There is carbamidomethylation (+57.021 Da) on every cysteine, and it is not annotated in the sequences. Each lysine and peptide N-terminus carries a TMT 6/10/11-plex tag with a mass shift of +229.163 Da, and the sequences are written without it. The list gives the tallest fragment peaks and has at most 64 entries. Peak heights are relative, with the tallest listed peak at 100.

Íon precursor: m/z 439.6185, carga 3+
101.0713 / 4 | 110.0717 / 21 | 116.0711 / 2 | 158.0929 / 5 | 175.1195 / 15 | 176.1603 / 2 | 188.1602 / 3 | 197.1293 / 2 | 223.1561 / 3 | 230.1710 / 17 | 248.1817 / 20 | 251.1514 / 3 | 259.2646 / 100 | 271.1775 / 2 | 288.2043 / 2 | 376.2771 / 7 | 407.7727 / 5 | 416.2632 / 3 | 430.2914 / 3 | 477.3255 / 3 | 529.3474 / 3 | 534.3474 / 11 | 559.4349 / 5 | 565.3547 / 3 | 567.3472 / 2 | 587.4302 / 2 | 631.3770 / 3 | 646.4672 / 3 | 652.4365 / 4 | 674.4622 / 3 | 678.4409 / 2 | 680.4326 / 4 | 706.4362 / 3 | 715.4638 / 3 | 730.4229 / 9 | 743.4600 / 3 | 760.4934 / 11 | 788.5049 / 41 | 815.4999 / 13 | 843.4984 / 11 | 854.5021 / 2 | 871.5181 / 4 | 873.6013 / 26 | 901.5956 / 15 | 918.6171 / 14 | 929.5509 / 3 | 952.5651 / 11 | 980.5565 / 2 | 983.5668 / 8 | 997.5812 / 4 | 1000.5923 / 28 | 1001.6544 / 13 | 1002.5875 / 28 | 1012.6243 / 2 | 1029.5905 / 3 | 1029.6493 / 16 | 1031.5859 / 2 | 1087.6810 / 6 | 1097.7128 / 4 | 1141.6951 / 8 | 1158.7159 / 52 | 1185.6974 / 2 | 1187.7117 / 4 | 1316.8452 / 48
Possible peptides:
1. KSNLQLR	confident, 99%
Formula: C52[13C]8H107N15[15N]2O15 | Theoretical neutral mass: 1315.8342 Da | Mass error: -0.4 ppm | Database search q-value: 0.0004 | Protein's organism: Bacillus subtilis | Neutral mass: 1315.834 Da | Order taken from the database: none
Ions assigned: y1 at 175.1195, y2 at 288.2043, y3 at 416.2632, y4 at 529.3474, y6 at 730.4229, b1 at 587.4302, b2 at 674.4622, b3 at 788.5049, b4 at 901.5956, b5 at 1029.6493, y1-NH3 at 158.0929, y2-NH3 at 271.1775, b5-NH3 at 1012.6243, a1 at 559.4349, a2 at 646.4672, a4 at 873.6013, a5 at 1001.6544, precursor at 1316.8452, Q immonium at 101.0713, cleaved tag at 230.1710

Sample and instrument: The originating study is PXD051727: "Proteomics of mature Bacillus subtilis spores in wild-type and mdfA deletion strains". The analysed material came from Bacillus subtilis PY79. Sample details: strain: PY79; material: mature spores; extract: high pH reversed-phase peptide fraction; fraction: 7. Protein digestion was performed with trypsin. Instrument = Orbitrap Fusion.